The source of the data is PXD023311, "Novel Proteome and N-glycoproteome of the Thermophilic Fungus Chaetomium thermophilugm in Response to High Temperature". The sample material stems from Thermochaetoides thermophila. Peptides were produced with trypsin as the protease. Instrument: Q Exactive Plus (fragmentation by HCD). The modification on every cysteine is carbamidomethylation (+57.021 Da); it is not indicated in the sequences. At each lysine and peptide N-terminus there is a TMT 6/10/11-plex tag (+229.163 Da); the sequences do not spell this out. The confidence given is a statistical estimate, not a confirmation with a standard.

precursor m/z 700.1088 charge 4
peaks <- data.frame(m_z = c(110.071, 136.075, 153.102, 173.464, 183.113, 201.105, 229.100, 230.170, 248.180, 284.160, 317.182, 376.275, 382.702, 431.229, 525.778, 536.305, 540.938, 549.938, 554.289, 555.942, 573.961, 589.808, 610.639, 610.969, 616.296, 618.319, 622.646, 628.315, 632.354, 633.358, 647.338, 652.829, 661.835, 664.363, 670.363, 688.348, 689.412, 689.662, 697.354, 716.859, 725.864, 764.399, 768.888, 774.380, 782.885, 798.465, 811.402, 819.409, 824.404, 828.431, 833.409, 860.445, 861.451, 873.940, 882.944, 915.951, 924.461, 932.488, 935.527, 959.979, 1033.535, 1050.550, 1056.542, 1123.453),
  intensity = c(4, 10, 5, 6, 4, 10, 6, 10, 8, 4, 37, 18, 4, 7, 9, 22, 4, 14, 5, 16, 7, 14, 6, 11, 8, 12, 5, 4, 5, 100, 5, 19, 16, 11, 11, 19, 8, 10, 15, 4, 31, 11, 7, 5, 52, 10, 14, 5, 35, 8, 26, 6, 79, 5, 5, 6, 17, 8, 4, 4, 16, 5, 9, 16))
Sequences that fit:
  ALGAQQHDGAGSAGNTVTAPMPCK [99%]
Chemical formula: C111[13C]8H195N33[15N]2O38S2
Theoretical neutral mass: 2796.4053 Da
Precursor mass error: +0.3 ppm
Intensity explained: 73%
Backbone bonds with an ion: 18 of 23
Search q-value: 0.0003
Residues whose order the peaks leave open: A1-Q6
Peak annotations:
- imm H, 110.071
- int. PM-CO, 201.105
- int. PM, 229.100
- tag ion, 230.170
- y3++, 317.182
- y1, 376.275
- y4++, 382.702
- y5++, 431.229
- b8++, 525.778
- y2, 536.305
- b9++, 554.289
- b10++, 589.808
- b11++, 618.319
- y3, 633.358
- b12-H2O++, 652.829
- b12++, 661.835
- b13-H2O++, 688.348
- b13++, 697.354
- b14-H2O++, 716.859
- b14++, 725.864
- y4, 764.399
- b15++, 782.885
- b6, 798.465
- b16-H2O++, 824.404
- b16++, 833.409
- y5, 861.451
- b17-H2O++, 873.940
- b17++, 882.944
- b18-H2O++, 924.461
- y6, 932.488
- b7, 935.527
- b19-H2O++, 959.979
- y7, 1033.535
- b8, 1050.550